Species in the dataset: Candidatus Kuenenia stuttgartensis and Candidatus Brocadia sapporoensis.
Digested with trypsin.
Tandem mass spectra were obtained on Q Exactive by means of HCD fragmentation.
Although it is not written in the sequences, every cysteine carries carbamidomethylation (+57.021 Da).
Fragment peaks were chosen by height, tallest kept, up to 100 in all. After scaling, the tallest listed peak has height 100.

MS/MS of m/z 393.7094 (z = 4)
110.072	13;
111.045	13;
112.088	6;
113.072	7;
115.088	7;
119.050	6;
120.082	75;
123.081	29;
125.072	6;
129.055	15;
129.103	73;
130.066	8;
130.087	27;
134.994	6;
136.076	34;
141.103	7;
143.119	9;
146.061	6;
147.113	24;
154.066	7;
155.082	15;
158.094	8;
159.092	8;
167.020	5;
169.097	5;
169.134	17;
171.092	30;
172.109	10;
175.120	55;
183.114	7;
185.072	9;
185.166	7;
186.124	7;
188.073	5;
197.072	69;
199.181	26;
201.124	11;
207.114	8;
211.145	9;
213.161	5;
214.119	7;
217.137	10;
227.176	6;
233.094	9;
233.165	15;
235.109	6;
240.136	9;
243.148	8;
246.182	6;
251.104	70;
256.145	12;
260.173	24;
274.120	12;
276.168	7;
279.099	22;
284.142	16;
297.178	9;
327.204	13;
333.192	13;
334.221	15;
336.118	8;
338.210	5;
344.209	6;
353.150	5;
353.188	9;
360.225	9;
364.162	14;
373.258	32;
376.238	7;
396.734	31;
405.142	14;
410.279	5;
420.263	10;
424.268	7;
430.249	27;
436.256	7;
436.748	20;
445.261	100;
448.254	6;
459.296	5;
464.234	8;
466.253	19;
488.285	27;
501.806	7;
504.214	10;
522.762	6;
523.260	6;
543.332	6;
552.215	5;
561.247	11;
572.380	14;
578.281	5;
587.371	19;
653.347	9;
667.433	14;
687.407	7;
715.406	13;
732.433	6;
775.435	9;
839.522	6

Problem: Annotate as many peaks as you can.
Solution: 110.072 is imm(H), 112.088 is imm(R-NH3), 120.082 is imm(F), 136.076 is imm(Y), 158.094 is y1-NH3, 175.120 is y1, 251.104 is a2, 279.099 is b2, 297.178 is y8+++, 336.118 is b3, 396.734 is y7++, 405.142 is b4-H2O, 424.268 is PGIR internal, 436.748 is y8-NH3++, 445.261 is y8++, 466.253 is y4, 501.806 is y9++, 552.215 is b5-H2O, 775.435 is y7-NH3

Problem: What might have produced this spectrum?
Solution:
#1 DYGSFIPGIRPGHR [0.99]